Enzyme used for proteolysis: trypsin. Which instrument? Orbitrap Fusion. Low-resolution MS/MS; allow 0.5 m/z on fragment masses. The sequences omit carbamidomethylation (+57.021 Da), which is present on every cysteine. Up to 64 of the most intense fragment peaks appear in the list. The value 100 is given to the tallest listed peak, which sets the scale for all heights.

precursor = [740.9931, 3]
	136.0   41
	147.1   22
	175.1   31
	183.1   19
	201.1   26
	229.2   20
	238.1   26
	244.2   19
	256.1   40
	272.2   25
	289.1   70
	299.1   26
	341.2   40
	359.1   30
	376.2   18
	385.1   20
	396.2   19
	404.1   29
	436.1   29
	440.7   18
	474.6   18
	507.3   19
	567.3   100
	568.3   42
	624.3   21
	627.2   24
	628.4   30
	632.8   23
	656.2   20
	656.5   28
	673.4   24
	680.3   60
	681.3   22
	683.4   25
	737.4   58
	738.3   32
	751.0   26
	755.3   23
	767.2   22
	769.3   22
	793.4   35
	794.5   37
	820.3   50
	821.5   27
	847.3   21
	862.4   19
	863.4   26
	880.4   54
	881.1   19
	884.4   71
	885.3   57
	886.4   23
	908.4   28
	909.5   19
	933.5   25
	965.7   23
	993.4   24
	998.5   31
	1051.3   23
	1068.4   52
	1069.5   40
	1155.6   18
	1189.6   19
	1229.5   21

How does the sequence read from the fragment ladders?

Precursor neutral mass is 2219.957 Da (m/z 740.9931, charge state 3+).

y ladder as read from the C-terminus, with water plus a proton (19.018) as the base:
y1 175.1: +156.1 = R
y2 289.1: +114.0 = N
y3 404.1: +115.0 = D
y4 567.3: +163.2 = Y
y5 680.3: +113.0 = L/I
y6 793.4: +113.1 = L/I
y7 908.4: +115.0 = D
y8 1068.4: +160.0 = C(+57.02)
The last y ion falls 1152.6 short of MH+, which corresponds to an unread stretch

The b-ion series, read from the N-terminus, with a start of 1.007 (one proton):
b2 229.2: +228.2 = possibly D + L/I, or E + V, or M + P, or N + N
b(n) 624.3: +395.1 = an unread stretch
b(n) 880.4: +256.1 = a gap consistent with K/Q + K/Q
b(n) 993.4: +113.0 = L/I

b 993.4 plus y 1068.4 differs from the neutral mass plus two protons by 160.2 = C(+57.02)

Together the steps give {228.2}{395.1}{256.1}LCCDLLYDNR, with each open stretch written as its mass. Each L may be isoleucine.

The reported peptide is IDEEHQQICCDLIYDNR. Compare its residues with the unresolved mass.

The gap of 228.2 is ID, calculated 228.111.
The gap of 395.1 is EEH, calculated 395.144.
The gap of 256.1 is QQ, calculated 256.117.
The whole peptide comes to 2219.958 Da, against 2219.957 measured.

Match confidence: secure, 99%
Fragment matches:
136.0 → imm Y
175.1 → y1
201.1 → a2
229.2 → b2
289.1 → y2
404.1 → y3
440.7 → b7²⁺
567.3 → y4
568.3 → y4 isotope
624.3 → b5
680.3 → y5
681.3 → y5 isotope
793.4 → y6
862.4 → b7-H2O
863.4 → b7-NH3
880.4 → b7
908.4 → y7
993.4 → b8
1068.4 → y8
1069.5 → y8 isotope